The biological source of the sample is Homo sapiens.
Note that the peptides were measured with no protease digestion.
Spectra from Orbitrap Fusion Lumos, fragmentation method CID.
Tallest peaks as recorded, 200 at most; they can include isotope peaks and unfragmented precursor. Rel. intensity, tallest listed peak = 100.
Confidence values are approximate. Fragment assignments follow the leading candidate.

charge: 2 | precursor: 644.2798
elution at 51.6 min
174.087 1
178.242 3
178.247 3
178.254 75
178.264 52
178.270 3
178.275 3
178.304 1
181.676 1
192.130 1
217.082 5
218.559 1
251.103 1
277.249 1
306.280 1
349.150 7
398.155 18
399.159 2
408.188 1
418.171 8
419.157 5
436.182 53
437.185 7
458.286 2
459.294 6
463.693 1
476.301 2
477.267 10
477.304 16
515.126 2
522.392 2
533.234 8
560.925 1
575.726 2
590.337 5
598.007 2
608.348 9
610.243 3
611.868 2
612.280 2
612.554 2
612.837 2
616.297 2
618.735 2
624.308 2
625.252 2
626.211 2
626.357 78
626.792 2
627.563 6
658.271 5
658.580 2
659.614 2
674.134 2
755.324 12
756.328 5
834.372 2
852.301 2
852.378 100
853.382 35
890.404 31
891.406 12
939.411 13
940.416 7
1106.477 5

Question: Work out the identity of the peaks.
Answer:
mz,ion
398.16,y_3 +SEY
658.27,y_5 +PY
755.32,y_6 +P
852.38,y_7 +P
939.41,y_8 +S
349.15,b_3 +GQY
436.18,b_4 +S
533.23,b_5 +P
890.40,b_8 +PPY
1106.48,b_10 +SE
834.37,y_7-H2O
418.17,b_4-H2O
419.16,b_4-NH3
612.28,b_6-H2O
408.19,a_4
217.08,int(SE)
251.10,int(YS)
399.16,y_3 iso1
437.19,b_4 iso1
756.33,y_6 iso1
853.38,y_7 iso1
891.41,b_8 iso1
940.42,y_8 iso1

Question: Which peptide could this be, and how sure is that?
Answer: GQYSPPPYSEY
Est. probability: 99%
Alternatives: none

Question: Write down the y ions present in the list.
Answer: y3, y5, y6, y7 and y8.

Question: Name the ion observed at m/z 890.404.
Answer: m/z 890.404 is identified as b_8, representing the first 8 residues (GQYSPPPY), charge 1+.